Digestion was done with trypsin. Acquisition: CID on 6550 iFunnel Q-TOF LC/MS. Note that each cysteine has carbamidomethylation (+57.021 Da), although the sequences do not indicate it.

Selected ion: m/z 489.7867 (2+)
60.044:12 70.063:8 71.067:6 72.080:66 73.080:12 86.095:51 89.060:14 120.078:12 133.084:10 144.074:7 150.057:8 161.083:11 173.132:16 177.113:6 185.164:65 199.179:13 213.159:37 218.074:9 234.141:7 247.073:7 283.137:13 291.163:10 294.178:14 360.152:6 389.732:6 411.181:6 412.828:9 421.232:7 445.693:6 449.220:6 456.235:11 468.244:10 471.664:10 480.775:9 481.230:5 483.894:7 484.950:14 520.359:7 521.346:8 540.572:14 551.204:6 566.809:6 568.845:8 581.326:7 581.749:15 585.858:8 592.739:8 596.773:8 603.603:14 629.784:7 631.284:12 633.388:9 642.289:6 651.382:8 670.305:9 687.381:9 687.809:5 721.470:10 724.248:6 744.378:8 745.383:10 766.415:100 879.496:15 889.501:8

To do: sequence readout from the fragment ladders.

The precursor has m/z 489.7867 and charge 2+, which gives a neutral mass of 977.559 Da.

The y-ion series, read from the C-terminus, with a start of 19.018 (water plus a proton):
y2 294.178: +275.160 = a gap (could be F + K, in either order)
y4 520.359: +226.181 = maybe L/I + L/I
y5 651.382: +131.023 = M
y6 766.415: +115.033 = D
y7 879.496: +113.081 = L/I
MH+ exceeds the last y ion by 99.07, corresponding to V

Putting the steps together: VLDM[226.181 Da][275.160 Da]. This is not a full sequence. L is written for L/I.

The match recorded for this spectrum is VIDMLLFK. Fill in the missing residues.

The gap of 226.181 is LL, calculated 226.168.
The gap of 275.160 is FK, calculated 275.163.
Total: 977.562 Da calculated, 977.559 Da from the precursor.

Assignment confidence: very strong, 98%
Peak annotations: 294.178 is y2, 520.359 is y4, 651.382 is y5, 766.415 is y6, 879.496 is y7, 213.159 is b2, 185.164 is a2, 480.775 is parent-H2O^2, 247.073 is internal DM, 72.080 is V immonium, 86.095 is L/I immonium, 120.078 is F immonium